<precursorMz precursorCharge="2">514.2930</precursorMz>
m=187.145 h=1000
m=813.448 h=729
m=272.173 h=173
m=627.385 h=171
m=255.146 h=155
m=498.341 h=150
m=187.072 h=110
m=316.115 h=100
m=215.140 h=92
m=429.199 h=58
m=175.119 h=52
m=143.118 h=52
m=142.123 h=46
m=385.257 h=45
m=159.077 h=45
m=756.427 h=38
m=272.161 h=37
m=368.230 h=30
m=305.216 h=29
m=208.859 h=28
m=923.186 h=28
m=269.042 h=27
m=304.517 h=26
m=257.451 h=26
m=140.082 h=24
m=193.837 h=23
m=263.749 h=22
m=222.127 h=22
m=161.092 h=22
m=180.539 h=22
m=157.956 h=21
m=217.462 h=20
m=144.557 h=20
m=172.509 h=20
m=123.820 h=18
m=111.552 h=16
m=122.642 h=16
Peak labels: 159.077 [internal-GE-28] | 175.119 [y1] | 187.072 [internal-GE] | 187.145 [a2] | 215.140 [b2] | 255.146 [y2-17] | 272.161 [b3] | 272.173 [y2] | 316.115 [internal-GEE] | 368.230 [y3-17] | 385.257 [y3] | 429.199 [internal-LGEE] | 498.341 [y4] | 627.385 [y5] | 813.448 [y7]
Peptide call: TLGEELLPR (high, 99%)
Modified residues: none
Chemical formula: C45H78N12O15
Theoretical neutral mass: 1026.5710 Da
Precursor error: +0.5 ppm
Species: Mus musculus
Stretches of unproven order: T1-L2

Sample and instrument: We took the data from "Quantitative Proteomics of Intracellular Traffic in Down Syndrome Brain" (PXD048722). The sample analysed here came from Mus musculus. Recorded for this sample: strain: Ts65Dn x B6C3F1 offspring; material: cerebral cortex synaptic fraction; extract: Triton-insoluble synaptic fraction. The peptides result from digestion with trypsin. Instrument for these spectra: Orbitrap Fusion.